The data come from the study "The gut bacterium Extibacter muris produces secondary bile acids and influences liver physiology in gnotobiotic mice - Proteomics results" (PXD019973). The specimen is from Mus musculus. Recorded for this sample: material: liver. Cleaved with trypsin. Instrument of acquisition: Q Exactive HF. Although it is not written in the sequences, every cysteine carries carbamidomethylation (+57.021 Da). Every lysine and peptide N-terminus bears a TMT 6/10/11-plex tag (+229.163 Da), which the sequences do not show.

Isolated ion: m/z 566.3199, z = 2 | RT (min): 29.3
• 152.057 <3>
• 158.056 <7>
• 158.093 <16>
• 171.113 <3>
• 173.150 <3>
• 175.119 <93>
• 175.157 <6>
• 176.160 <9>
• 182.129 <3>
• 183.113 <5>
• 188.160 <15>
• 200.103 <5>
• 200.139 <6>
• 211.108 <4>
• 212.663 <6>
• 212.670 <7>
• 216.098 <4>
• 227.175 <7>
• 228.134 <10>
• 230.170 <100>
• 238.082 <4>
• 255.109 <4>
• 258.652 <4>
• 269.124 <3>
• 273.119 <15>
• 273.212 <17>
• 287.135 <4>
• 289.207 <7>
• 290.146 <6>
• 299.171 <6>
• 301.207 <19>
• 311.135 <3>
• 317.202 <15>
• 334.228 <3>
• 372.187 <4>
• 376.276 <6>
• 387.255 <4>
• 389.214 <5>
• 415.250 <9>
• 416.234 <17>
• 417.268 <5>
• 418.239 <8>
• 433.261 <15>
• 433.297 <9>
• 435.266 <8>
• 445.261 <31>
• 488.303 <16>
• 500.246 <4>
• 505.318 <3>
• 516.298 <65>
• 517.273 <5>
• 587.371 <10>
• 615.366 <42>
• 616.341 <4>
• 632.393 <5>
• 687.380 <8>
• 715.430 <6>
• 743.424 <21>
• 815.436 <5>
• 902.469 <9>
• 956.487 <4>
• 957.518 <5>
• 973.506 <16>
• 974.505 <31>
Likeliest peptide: SQLEVNGR
ID confidence: weak, 50%
Other possibilities: none found
Peak assignments: cleaved tag at 230.17; y(1)+ at 175.12; b(2)+ at 445.26; y(1)-NH3+ at 158.09; b(1)+ at 317.20; b(4)+ at 687.38; a(1)+ at 289.21; b(7)+ at 957.52; a(2)+ at 417.27; y(7)+ at 815.44